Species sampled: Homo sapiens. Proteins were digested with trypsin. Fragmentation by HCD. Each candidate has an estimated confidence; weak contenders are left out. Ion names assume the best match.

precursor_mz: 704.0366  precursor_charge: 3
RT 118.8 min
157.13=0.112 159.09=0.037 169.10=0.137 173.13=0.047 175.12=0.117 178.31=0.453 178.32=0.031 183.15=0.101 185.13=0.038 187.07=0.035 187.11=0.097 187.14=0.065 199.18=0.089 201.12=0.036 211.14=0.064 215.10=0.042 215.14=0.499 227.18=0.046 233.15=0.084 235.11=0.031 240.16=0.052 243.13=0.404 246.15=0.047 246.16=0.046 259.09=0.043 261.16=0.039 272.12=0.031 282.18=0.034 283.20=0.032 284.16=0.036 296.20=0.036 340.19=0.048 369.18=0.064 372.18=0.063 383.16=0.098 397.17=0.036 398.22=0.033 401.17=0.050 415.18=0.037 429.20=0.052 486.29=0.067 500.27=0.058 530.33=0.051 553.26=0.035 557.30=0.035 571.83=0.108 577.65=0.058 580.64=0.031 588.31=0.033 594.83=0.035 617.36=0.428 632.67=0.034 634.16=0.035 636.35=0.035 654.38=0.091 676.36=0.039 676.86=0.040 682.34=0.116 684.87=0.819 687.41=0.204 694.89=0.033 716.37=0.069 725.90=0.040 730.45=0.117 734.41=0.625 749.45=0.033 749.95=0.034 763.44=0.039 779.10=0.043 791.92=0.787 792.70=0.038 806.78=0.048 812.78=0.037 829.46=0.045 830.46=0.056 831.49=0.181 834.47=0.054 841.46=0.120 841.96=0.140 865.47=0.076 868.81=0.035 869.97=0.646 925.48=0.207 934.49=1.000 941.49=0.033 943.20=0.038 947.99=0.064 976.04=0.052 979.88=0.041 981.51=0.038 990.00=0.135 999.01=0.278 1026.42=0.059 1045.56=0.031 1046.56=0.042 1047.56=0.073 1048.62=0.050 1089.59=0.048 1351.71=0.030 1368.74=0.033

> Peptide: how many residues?
A total of 19 residues.

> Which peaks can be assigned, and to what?
157.13 LA-CO internal | 159.09 imm W | 175.12 y1 | 185.13 LA internal | 187.07 EG internal | 187.11 VD-CO internal | 215.10 VD internal | 215.14 a2 | 243.13 b2 | 259.09 EE internal | 272.12 GVD internal | 372.18 b3 | 401.17 EGVD internal | 415.18 EEGV internal | 429.20 b4 | 571.83 y10++ | 636.35 y11++ | 676.36 y12-NH3++ | 676.86 y12-NH3++ iso1 | 684.87 y12++ | 687.41 y5 | 725.90 y13-NH3++ | 734.41 y13++ | 791.92 y14++ | 841.46 y15++ | 841.96 y15++ iso1 | 869.97 y16++ | 925.48 y17-H2O++ | 934.49 y17++ | 990.00 y18-H2O++ | 999.01 y18++ | 1351.71 y12-NH3 | 1368.74 y12

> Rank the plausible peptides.
* IEEGVDVPEGLAVDWIGRR	0.99

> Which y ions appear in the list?
y1, y5, y10, y11, y12, y13, y14, y15, y16, y17 and y18.

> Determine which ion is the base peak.
mz=934.49; ion=y17++; description=the last 17 residues (EGVDVPEGLAVDWIGRR), charge 2+

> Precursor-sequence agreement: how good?
That is an error of +1.2 ppm, since the calculated m/z is 704.0358.